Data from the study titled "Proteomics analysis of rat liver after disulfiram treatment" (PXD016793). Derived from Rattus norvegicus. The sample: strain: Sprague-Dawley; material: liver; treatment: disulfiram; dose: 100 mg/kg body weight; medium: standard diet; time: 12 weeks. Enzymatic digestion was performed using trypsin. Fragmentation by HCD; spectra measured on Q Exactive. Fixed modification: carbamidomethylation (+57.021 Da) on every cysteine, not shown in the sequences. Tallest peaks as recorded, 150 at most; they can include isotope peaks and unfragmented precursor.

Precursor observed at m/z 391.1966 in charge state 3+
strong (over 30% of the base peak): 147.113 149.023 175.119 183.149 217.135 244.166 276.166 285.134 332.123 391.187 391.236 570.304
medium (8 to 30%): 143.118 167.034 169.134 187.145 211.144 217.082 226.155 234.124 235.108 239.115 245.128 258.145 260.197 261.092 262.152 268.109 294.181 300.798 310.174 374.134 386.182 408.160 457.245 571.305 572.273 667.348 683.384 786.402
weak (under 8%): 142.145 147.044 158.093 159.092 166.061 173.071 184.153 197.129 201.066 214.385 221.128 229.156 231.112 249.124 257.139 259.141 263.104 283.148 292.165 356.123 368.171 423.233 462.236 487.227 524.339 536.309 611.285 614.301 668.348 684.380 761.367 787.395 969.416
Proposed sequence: TFHTLDFYK (0.99)
PTMs: none
Formula: C57H78N12O15
Precursor mass error: -2.5 ppm
Explained intensity: 18%
Bond coverage: 7 of 8
Taxon: Rattus norvegicus
Stretches of unproven order: T1-F2
Matched peaks:
y1 147.11
a2 221.13
b2-H2O 231.11
b2 249.12
y2-H2O 292.17
y2 310.17
b3-H2O 368.17
b3 386.18
y3 457.25
y7^2 462.24
b4 487.23
y4 572.27
y5-H2O 667.35
y5-H2O+i 668.35
y6 786.40